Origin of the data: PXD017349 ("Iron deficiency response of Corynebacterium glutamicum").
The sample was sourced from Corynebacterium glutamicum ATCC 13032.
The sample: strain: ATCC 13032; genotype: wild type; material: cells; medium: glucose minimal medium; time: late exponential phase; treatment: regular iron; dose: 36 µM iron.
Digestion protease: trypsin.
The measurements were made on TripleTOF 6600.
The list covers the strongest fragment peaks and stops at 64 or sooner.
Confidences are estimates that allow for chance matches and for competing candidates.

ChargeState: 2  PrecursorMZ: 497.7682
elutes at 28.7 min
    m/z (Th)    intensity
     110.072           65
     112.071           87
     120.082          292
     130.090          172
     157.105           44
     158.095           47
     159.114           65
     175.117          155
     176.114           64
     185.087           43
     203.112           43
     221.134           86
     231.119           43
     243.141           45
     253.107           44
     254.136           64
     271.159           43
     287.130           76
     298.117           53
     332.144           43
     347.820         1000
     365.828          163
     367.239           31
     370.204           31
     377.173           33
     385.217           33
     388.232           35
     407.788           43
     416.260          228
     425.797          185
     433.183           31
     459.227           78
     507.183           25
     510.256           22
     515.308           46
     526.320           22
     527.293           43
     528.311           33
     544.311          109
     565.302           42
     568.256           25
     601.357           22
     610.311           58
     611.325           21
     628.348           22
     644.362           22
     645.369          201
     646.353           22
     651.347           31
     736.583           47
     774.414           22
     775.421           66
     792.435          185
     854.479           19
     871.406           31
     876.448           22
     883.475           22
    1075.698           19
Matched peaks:
- 175.117: y1 +R
- 416.260: y4 +GIA
- 544.311: y5 +Q
- 645.369: y6 +T
- 792.435: y7 +F
- 158.095: y1-NH3
- 527.293: y5-NH3
- 628.348: y6-NH3
- 774.414: y7-H2O
- 775.421: y7-NH3
- 876.448: y8-NH3
- 370.204: internal-QGIA
- 120.082: imm F
Likeliest peptide: TTFTQGIAR (prob. 99%)
Monoisotopic mass: 993.5243 Da | Matched intensity: 30% | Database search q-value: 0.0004 | Protein: tRNA threonylcarbamoyladenosine biosynthesis protein TsaE (Cgl0589, Q8NSS9) | Species: Corynebacterium glutamicum | Measured neutral mass: 993.522 Da | Residues whose order the peaks leave open: G6-A8